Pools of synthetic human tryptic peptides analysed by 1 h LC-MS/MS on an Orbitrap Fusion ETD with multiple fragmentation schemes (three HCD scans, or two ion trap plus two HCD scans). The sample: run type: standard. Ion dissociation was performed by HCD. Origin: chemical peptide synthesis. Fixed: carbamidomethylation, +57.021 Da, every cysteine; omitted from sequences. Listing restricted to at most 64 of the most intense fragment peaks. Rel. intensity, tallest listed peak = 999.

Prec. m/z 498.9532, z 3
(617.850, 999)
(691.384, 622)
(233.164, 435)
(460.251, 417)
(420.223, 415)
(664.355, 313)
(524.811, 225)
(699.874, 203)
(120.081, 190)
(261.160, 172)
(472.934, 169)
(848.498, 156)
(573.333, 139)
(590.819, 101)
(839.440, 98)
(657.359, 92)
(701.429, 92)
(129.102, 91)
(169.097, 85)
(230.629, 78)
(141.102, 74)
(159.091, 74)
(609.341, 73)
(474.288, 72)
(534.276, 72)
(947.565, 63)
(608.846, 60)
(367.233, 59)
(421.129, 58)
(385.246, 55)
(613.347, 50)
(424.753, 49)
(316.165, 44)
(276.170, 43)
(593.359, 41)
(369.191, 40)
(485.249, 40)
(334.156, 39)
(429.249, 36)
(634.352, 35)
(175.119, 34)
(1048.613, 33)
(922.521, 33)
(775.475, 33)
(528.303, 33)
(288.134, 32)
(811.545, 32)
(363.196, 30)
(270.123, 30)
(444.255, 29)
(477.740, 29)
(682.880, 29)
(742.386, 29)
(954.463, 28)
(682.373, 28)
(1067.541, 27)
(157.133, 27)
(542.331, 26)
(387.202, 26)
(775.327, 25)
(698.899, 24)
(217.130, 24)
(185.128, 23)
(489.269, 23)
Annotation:
immonium F: 120.081
immonium W: 159.091
y1: 175.119
y4^2+: 230.629
a2: 233.164
b2: 261.160
int(WT-H2O): 270.123
int(FK): 276.170
int(WT): 288.134
int(FW): 334.156
y3: 363.196
int(WTV-H2O): 369.191
int(WTV): 387.202
y7^2+: 424.753
y4: 460.251
y8^2+: 474.288
y9^2+: 524.811
y5: 573.333
y10-H2O^2+: 608.846
y10-NH3^2+: 609.341
y10^2+: 617.850
y11-H2O^2+: 682.373
y11-H2O^2+ iso1: 682.880
y11^2+: 691.384
y6: 701.429
y7: 848.498
b7: 922.521
y8: 947.565
y9: 1048.613
First choice: IFWTVFKIPSTR
Estimated confidence: very high, 99%
Mods: none | Formula: C74H111N17O16 | Monoisotopic mass: 1493.8395 Da | Precursor mass error: -1.1 ppm | Matched intensity: 63% | Bonds covered: 10 of 11 | Neutral mass: 1493.838 Da | Stretches of unproven order: S10-T11
Probable co-eluting peptide: PAFLLDPEKYFR [z=3] - b2 169.097, b3 316.165, b4 429.249, y3 485.249, b5 542.331, y4 613.347, b6 657.359, y5 742.386, y6 839.440, y7 954.463